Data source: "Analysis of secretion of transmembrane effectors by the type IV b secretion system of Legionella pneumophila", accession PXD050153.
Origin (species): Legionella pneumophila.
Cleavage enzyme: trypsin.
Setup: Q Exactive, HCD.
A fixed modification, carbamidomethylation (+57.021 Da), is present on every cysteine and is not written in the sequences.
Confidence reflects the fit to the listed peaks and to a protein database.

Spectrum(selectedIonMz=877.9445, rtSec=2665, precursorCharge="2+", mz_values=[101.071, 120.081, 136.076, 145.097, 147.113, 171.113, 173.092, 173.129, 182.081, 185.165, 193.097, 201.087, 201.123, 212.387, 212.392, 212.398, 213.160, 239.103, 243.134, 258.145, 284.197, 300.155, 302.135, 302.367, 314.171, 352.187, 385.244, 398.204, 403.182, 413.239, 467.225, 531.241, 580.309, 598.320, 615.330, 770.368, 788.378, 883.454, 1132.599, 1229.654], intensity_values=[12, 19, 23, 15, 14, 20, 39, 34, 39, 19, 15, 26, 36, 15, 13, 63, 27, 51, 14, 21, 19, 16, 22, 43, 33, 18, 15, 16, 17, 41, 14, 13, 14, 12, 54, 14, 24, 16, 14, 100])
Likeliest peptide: TAETQSGILSNTLSIGY
Confidence: firm, 99%
Mods: none
Chemical formula: C75H123N19O29
Monoisotopic mass: 1753.8734 Da
Matched intensity: 33%
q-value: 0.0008
Neutral mass: 1753.874 Da
Termini: one end was not made by the enzyme
Peak annotations:
182.081  y1 +Y
239.103  y2 +G
352.187  y3 +I
173.092  b2 +TA
302.135  b3 +E
403.182  b4 +T
531.241  b5 +Q
788.378  b8 +SGI
770.368  b8-H2O
883.454  b9-H2O
145.097  a2
258.145  internal SGI
284.197  internal GIL
101.071  Q immonium
136.076  Y immonium